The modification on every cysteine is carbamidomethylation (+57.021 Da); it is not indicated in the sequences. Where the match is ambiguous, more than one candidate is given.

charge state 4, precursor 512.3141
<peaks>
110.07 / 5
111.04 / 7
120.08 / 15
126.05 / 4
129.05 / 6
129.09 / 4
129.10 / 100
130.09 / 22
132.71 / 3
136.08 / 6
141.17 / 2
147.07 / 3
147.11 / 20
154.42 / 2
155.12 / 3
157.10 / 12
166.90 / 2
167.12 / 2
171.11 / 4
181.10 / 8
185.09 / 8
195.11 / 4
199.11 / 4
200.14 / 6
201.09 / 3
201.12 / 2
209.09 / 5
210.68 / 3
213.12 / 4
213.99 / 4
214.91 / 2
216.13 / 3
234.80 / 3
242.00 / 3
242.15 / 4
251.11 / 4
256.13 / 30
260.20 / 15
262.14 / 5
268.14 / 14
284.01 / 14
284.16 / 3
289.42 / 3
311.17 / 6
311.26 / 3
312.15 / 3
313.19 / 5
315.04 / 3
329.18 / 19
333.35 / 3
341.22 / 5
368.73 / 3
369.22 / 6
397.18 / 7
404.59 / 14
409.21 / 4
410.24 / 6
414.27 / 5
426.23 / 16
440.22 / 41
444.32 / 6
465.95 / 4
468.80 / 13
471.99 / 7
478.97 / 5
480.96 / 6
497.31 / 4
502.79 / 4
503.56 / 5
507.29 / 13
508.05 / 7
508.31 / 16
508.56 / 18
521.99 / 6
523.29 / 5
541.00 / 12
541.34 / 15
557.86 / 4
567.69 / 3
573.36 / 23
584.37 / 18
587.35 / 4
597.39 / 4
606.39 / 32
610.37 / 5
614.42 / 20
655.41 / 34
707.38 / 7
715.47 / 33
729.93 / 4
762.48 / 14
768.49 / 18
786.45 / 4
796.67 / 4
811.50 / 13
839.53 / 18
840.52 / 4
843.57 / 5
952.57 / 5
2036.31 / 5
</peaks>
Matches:
1. KAEPPPSKPTVAKTGLALIK (99%)
Mods: none | Formula: C94H164N24O26 | Calculated mass: 2045.2249 Da | Mass error: +1.2 ppm | Matched intensity: 50% | Source protein: bMERB domain-containing protein 1 (BMERB1, Q96MC5) | Protein positions: 174-193 | Residues whose order the peaks leave open: K1-A2, P6-S7, P9-A12, G15-L16, A17-L18
Peak labels:
ion	m/z
y1-H2O	129.10
y1-NH3	130.09
y1	147.11
b2	200.14
int(GLA)	242.15
y2	260.20
b3-H2O	311.17
b3-NH3	312.15
int(PSK)	313.19
b3	329.18
int(PTVA)	369.22
y12+++	404.59
b4-NH3	409.21
int(PPSK)	410.24
b4	426.23
y4	444.32
int(PTVAK)	497.31
int(PPPSK)	507.29
prec-NH3++++	508.05
prec-NH3++++ M+1	508.31
prec-NH3++++ M+2	508.56
y16+++	541.00
y16+++ M+1	541.34
y17+++	573.36
y6-NH3	597.39
y12++	606.39
y6	614.42
b7	707.38
y7	715.47
y15++	762.48
y8	843.57

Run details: Species: Homo sapiens. Digestion: trypsin. The data were collected using HCD fragmentation.